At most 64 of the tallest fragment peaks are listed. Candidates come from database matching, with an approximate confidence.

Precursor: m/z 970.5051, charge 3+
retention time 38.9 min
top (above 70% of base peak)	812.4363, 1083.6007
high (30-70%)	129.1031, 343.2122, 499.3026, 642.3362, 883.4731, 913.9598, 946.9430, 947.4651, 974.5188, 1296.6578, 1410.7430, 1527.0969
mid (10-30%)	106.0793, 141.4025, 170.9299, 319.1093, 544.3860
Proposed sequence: RAGITPEEVDEVIM[+15.9949]GNVLSAGLGQNPAR
Conf.: 90%
Close rivals: none close
Mods: oxidation on M14; Precursor mass error: +7.6 ppm; Share of listed intensity explained: 58%; Bond coverage: 7 of 27; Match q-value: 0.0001; Protein's organism: Acididesulfobacillus acetoxydans; Measured neutral mass: 2908.493 Da; Order not fixed by the main ion series: R1-T5, P6-V12, I13-V17, L18-S19, G21-L22, G23-N25, P26-R28
Annotation: {"343.21": "y3", "642.34": "y6", "812.44": "y8", "883.47": "y9", "1083.60": "y11", "499.30": "b5", "1296.66": "b12", "913.96": "b17 2+", "319.11": "internal M[+15.9949]GN"}

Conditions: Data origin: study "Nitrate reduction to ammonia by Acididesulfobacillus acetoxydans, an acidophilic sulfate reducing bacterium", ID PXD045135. The sample analysed here came from Acididesulfobacillus acetoxydans. Experimental condition: strain: DSM 29876; material: cells; medium: anoxic basal medium with glycerol and yeast extract; time: mid-exponential phase; treatment: sulfate as electron acceptor (20 mM sulfate). The protease used was trypsin. Instrument: Orbitrap Exploris 480 (fragmentation by HCD).